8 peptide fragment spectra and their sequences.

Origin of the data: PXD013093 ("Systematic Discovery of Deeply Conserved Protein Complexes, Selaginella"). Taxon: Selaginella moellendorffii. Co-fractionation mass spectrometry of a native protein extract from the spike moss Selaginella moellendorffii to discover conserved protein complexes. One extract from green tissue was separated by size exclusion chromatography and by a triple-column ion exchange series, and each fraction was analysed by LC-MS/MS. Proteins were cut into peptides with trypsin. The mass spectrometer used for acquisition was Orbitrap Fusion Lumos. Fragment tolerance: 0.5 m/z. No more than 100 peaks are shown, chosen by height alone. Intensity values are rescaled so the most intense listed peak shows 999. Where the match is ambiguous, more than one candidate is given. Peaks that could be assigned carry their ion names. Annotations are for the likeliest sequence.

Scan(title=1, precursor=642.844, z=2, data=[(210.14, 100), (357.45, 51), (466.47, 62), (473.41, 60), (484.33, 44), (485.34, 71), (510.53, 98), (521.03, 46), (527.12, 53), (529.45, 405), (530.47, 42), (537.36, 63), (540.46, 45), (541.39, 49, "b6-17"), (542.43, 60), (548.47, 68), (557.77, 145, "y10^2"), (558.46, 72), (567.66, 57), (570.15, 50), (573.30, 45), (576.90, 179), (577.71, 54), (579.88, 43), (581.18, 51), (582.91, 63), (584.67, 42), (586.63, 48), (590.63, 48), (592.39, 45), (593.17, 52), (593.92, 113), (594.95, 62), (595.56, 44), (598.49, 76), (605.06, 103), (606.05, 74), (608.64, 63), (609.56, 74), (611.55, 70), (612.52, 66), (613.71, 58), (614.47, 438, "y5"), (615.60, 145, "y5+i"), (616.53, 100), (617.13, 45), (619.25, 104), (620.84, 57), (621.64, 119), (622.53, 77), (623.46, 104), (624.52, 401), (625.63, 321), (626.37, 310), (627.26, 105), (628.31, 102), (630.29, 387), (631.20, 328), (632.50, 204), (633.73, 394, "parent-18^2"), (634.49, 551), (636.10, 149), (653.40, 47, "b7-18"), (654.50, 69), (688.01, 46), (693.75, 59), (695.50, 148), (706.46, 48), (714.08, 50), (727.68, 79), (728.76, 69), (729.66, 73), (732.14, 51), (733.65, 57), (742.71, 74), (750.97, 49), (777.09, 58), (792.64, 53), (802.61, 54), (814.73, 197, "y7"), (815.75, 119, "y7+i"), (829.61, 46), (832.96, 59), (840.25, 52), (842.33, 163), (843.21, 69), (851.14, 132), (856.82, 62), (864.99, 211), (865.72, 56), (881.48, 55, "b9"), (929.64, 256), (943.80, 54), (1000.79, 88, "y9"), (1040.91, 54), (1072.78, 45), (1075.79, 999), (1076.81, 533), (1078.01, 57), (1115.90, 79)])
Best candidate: VANGESLPLEQK
Confidence in the match: very strong
Lower-ranked matches: none found
PTMs: none; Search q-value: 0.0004; Order not fixed by the main ion series: V1-A2, G4-E5, S6-L7, P8-L9, E10-K12

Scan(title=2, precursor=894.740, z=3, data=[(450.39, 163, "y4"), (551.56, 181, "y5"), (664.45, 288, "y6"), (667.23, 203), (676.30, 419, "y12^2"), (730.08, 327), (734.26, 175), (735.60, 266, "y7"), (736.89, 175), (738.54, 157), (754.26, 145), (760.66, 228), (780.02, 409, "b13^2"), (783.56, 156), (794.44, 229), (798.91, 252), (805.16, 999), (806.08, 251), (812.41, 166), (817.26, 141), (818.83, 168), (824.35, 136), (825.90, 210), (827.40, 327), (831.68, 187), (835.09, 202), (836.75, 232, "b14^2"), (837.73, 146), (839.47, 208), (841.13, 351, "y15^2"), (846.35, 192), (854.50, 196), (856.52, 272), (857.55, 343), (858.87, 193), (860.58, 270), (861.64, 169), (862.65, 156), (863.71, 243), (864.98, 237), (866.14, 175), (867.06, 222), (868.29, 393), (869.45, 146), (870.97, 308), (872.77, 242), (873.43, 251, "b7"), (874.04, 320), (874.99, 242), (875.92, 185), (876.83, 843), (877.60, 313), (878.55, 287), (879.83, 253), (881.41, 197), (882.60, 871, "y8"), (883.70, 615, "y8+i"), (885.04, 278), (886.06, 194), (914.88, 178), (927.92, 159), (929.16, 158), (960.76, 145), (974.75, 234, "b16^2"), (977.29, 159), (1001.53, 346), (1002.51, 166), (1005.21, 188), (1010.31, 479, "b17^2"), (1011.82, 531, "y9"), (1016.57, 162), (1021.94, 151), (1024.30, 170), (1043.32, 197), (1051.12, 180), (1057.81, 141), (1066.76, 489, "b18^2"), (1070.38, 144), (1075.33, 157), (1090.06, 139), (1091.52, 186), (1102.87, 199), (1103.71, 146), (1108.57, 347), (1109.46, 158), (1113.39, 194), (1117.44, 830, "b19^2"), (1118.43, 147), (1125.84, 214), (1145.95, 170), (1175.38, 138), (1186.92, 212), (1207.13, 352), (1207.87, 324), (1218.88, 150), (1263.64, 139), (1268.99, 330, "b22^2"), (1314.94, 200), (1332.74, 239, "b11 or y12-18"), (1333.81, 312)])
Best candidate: ELDDDREESQDPEIEFAITGVM[Oxidation]K
Confidence in the match: very strong
Lower-ranked matches: none found
PTMs: oxidation on M22; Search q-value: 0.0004; Order not fixed by the main ion series: E1-E7, S9-D11, P12-E13, G20-M22

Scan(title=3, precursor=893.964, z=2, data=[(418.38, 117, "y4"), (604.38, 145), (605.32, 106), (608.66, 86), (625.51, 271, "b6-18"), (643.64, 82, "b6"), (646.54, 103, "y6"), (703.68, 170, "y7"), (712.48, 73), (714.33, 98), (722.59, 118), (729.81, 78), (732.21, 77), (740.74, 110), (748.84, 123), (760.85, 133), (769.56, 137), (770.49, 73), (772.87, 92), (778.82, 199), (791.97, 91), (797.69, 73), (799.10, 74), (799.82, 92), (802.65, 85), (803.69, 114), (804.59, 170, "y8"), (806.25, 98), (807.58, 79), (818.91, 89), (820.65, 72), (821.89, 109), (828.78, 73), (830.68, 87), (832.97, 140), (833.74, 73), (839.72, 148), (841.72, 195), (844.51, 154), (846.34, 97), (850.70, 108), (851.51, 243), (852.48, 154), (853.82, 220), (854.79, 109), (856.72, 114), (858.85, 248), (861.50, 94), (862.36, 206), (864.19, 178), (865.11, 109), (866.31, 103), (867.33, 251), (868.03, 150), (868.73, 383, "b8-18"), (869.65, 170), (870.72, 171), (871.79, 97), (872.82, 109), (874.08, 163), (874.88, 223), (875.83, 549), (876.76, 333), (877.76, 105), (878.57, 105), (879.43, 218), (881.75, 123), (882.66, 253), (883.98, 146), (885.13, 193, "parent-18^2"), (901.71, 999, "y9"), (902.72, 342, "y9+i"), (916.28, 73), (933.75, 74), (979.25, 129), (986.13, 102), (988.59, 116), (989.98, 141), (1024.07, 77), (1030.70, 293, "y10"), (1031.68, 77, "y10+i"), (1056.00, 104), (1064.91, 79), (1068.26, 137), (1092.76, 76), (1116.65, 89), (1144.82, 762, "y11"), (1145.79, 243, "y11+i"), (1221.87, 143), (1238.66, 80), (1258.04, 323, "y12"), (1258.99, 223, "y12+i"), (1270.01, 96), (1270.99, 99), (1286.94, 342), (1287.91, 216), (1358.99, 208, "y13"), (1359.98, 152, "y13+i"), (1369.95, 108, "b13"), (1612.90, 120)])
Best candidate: VTDLTINEPTGEVSGVR
Confidence in the match: very strong
Lower-ranked matches: none found
PTMs: none; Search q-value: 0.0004; Order not fixed by the main ion series: V1-L4, E12-V13, S14-R17

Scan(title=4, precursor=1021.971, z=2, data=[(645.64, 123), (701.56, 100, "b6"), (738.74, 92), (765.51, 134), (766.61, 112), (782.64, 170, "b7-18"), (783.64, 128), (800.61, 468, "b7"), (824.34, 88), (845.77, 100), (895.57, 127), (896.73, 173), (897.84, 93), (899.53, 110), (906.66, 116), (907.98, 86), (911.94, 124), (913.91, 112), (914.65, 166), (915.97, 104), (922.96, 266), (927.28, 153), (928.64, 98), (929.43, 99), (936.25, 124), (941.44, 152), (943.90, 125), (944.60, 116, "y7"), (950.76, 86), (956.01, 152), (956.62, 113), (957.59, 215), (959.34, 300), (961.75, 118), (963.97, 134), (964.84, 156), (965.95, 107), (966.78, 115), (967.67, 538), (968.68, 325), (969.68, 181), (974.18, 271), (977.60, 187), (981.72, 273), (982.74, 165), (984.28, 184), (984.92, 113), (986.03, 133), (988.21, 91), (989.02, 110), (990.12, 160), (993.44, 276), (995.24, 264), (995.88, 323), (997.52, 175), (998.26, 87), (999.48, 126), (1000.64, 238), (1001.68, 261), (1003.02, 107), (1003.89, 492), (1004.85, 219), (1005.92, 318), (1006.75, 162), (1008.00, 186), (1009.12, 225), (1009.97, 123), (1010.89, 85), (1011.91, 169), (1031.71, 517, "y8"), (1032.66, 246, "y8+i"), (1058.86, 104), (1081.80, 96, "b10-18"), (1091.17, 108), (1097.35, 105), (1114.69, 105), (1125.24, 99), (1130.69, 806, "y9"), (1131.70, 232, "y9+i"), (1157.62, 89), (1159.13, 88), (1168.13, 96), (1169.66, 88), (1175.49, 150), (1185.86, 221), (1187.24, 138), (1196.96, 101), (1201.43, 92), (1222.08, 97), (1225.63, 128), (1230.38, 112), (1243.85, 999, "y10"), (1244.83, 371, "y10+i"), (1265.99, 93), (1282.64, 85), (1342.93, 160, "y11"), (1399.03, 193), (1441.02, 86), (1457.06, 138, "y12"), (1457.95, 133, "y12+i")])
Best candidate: TDIEQNVIVSDYTQM[Oxidation]DR
Confidence in the match: strong
Lower-ranked matches: none found
PTMs: oxidation on M15; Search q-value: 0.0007; Order not fixed by the main ion series: T1-Q5, D11-R17

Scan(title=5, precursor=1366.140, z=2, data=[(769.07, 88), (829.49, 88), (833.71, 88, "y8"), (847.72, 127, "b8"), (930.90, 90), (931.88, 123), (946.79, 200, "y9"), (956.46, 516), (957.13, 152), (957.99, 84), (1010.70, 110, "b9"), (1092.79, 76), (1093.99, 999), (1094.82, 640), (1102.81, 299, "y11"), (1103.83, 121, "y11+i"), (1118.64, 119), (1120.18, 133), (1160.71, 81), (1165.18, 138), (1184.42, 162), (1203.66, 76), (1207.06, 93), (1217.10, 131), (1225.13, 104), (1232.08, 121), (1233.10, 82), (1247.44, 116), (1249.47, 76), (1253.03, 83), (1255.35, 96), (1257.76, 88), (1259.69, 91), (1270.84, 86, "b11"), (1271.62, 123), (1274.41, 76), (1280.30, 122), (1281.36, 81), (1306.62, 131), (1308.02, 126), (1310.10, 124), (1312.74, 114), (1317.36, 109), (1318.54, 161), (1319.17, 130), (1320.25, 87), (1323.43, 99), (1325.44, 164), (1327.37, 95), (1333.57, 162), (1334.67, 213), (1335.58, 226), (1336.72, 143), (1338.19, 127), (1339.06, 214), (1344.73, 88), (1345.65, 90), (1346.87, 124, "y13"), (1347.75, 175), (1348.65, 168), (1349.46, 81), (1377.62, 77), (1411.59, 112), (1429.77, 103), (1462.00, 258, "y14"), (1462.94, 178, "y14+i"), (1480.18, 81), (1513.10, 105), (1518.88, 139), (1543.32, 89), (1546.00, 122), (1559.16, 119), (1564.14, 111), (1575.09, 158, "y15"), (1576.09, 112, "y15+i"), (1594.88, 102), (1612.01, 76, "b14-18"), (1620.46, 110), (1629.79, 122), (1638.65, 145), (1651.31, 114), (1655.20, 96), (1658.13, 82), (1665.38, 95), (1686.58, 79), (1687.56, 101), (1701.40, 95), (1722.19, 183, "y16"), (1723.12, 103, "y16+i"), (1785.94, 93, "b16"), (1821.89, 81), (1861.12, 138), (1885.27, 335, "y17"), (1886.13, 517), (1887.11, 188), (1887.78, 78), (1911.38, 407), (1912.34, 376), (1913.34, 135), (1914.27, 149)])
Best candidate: EM[Oxidation]GEITGIYM[Oxidation]IDDEGVLQSVDVSAK
Confidence in the match: strong
Lower-ranked matches: none found
PTMs: oxidation on M2 and oxidation on M10; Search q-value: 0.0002; Species: Selaginella moellendorffii; Order not fixed by the main ion series: E1-I8, D13-E14, G15-V16, Q18-K25

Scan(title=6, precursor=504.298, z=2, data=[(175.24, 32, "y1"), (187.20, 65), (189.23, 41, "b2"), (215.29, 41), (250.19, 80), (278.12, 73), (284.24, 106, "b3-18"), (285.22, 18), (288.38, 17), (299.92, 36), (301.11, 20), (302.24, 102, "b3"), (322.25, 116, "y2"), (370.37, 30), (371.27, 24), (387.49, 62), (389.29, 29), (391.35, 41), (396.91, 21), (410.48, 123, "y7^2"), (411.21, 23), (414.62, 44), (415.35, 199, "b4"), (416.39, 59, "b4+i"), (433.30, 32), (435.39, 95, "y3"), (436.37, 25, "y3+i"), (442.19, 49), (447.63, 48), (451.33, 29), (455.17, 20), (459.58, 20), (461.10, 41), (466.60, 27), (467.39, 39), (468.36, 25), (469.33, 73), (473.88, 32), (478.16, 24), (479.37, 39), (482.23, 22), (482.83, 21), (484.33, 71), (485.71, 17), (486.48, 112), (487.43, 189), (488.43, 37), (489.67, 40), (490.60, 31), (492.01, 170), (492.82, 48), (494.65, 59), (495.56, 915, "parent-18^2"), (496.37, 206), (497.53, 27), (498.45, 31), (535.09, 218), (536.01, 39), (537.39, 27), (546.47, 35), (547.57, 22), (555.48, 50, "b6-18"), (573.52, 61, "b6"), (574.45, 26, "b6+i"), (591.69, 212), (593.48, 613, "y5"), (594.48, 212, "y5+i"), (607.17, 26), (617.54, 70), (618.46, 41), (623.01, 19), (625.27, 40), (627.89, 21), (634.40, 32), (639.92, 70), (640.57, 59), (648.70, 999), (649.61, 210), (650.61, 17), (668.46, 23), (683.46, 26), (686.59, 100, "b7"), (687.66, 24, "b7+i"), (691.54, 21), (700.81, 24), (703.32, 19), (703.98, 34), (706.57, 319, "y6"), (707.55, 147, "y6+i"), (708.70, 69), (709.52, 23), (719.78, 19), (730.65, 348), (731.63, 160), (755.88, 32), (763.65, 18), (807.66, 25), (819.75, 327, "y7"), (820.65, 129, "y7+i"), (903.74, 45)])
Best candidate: STLISAIFR
Confidence in the match: very strong
Lower-ranked matches: none found
PTMs: none; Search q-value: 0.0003; Order not fixed by the main ion series: S1-T2, S5-A6

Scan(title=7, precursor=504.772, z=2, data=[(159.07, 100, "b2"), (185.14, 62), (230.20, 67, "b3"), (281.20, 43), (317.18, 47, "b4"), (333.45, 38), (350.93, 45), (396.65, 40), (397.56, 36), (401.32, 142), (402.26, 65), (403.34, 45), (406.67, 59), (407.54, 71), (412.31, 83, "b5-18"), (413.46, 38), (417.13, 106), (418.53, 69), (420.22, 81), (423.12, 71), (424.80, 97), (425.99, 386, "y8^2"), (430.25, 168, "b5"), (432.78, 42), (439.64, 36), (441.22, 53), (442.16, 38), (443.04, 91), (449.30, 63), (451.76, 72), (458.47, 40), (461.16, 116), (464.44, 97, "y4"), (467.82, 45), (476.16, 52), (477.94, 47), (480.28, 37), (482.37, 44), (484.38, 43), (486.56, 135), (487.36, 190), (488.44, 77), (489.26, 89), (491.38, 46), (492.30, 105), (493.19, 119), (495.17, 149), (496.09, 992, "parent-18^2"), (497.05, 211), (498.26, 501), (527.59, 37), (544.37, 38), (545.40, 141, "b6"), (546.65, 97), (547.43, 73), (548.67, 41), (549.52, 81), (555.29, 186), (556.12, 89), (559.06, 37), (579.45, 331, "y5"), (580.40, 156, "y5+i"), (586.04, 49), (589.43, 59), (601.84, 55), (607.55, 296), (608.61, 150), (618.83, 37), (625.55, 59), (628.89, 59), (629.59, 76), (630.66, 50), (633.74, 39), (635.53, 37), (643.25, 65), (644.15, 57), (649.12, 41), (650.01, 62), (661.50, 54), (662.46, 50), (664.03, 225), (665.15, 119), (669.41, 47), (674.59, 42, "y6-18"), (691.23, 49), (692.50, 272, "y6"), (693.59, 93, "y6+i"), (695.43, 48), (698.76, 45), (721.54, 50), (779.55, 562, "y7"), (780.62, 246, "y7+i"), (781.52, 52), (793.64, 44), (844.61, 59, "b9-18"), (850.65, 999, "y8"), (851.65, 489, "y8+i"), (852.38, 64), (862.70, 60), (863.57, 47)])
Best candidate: SAASLDGFLK
Confidence in the match: very strong
Lower-ranked matches: none found
PTMs: none; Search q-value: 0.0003; Order not fixed by the main ion series: S1-A2, G7-K10

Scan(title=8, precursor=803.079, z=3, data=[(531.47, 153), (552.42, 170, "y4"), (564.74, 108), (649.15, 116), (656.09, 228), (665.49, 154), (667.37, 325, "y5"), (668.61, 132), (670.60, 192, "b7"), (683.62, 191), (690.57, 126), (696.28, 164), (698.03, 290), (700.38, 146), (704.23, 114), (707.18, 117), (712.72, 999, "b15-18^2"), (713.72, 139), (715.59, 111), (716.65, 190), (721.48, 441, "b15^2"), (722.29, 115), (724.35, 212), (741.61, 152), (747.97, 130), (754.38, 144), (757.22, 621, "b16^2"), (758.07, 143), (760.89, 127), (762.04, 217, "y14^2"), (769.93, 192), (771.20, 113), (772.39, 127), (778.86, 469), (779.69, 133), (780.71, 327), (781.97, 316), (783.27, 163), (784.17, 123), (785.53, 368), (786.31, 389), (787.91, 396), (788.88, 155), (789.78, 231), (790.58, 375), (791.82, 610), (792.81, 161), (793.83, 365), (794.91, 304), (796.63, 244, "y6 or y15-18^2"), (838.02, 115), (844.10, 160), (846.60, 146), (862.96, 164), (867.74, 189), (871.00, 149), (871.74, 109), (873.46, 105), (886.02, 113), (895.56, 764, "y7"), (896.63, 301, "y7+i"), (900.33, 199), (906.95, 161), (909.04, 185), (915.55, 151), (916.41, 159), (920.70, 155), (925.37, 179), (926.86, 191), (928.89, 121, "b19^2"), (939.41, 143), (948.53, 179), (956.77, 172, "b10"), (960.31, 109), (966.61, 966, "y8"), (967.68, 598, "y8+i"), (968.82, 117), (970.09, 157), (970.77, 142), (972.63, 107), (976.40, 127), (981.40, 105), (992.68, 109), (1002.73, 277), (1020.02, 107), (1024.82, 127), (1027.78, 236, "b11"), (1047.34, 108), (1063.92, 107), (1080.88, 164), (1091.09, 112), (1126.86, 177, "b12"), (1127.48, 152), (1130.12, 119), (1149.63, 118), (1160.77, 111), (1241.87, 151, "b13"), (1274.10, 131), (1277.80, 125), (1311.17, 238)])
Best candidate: LAISTALQSAAVDSIAVEDFEEK
Confidence in the match: very strong
Lower-ranked matches: none found
PTMs: none; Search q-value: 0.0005; Species: Selaginella moellendorffii; Order not fixed by the main ion series: L1-L7, Q8-S9, S14-I15, V17-E18, F20-K23